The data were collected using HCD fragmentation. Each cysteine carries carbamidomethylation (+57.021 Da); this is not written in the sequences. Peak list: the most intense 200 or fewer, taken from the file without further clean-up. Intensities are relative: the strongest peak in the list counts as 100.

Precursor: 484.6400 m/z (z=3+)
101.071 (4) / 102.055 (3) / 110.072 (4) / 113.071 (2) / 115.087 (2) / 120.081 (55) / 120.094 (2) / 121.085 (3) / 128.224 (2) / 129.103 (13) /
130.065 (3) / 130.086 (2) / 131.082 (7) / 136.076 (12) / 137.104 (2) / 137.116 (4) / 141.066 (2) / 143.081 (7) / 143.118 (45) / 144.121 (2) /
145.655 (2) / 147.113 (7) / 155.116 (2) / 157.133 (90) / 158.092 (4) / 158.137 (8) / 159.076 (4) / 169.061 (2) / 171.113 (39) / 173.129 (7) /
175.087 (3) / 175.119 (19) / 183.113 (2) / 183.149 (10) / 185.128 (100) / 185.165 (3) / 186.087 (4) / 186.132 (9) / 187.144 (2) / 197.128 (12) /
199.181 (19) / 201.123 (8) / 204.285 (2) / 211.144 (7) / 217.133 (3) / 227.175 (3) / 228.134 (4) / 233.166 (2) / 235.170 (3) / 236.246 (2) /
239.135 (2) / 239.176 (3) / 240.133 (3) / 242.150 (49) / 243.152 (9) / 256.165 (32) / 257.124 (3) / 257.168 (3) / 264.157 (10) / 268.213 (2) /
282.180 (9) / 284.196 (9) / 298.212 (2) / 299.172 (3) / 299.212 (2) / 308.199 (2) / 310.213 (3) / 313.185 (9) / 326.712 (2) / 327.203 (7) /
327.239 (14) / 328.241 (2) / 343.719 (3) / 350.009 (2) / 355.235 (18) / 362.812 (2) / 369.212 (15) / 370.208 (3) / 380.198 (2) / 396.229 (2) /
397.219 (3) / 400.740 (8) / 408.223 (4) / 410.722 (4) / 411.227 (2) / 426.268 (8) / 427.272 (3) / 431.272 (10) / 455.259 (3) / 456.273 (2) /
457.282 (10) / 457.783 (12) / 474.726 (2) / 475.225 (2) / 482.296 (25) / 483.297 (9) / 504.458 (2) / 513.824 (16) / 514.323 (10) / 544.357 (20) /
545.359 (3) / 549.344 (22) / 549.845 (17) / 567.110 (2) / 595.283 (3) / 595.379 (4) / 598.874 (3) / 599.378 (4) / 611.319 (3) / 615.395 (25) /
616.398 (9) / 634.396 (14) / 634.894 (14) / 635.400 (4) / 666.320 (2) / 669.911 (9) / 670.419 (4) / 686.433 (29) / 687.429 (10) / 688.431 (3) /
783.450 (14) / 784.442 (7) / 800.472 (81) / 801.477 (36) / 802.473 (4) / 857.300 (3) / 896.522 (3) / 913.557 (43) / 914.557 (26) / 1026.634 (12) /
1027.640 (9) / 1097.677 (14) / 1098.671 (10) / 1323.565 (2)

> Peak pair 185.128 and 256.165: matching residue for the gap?
gap=71.037; residue=alanine (A); residue mass=71.037

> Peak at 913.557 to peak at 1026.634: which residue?
The gap equals 113.077 and corresponds to leucine or isoleucine (L/I), which has a residue mass of 113.084.

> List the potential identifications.
* LAAVALINAAIQKGV [very strong, 99%]

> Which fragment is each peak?
185.128 is b2, 157.133 is a2, 800.472 is y8, 143.118 is internal AV-CO, 913.557 is y9, 171.113 is internal AV, 801.477 is y8 isotope, 256.165 is b3, 686.433 is y7, 914.557 is y9 isotope, 615.395 is y6, 549.344 is y11^2+, 544.357 is y5, 355.235 is b4, 549.845 is y11^2+ isotope, 513.824 is y10^2+, 1097.677 is y11, 634.396 is y13^2+, 634.894 is y13^2+ isotope, 783.450 is y8-NH3, 1026.634 is y10, 514.323 is y10^2+ isotope, 1098.671 is y11 isotope, 457.282 is y9^2+, 431.272 is y4, 1027.640 is y10 isotope, 669.911 is y14^2+, 186.132 is b2 isotope, 616.398 is y6 isotope, 400.740 is y8^2+, 426.268 is b5, 158.137 is a2 isotope, 143.081 is internal AA, 158.092 is internal NA-CO, 186.087 is internal NA, 670.419 is y14^2+ isotope, 599.378 is y12^2+ isotope, 101.071 is imm(Q), 635.400 is y13^2+ 2nd isotope, 228.134 is internal IN, 896.522 is y9-NH3, 598.874 is y12^2+, 545.359 is y5 isotope, 257.168 is b3 isotope, 427.272 is internal IQKG, 343.719 is y7^2+, 299.172 is internal INA, 144.121 is internal AV-CO isotope, 115.087 is internal AA-CO, 308.199 is y6^2+

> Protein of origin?
Ras GTPase-activating-like protein IQGAP1 (IQGAP1, P46940), residues 389 to 403.